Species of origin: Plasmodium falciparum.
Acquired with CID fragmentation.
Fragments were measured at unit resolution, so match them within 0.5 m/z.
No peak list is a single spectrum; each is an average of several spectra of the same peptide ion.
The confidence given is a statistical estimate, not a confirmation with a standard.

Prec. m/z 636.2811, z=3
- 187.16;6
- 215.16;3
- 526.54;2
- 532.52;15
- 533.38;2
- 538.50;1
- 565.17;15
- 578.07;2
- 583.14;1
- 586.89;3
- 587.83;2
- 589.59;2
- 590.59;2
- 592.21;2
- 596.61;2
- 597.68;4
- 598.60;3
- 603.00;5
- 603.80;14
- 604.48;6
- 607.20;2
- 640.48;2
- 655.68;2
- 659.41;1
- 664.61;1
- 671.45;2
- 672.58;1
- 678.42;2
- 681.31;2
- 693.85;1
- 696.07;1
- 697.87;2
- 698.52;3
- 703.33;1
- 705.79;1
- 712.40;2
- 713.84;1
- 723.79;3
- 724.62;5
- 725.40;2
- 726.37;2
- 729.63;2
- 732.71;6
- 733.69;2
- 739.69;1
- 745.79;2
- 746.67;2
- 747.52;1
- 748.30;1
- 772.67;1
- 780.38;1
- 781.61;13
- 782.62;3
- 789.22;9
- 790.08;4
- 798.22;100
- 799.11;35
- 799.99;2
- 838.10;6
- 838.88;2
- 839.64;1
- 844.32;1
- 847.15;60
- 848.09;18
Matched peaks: 532.52 -> y9^2; 697.87 -> y12^2 +DTD; 781.61 -> y13^2 +S[Phospho]; 847.15 -> y14^2 +M; 565.17 -> y14^3; 215.16 -> b2 +TI; 798.22 -> y14-98^2; 187.16 -> a2
Possible sequences: {"TIMS[Phospho]DTDMNSKDNVKK": 0.98}
Monoisotopic mass: 1905.8213 Da
Bonds covered: 4 of 15
Stretches of unproven order: T1-I2, D5-D7, M8-K16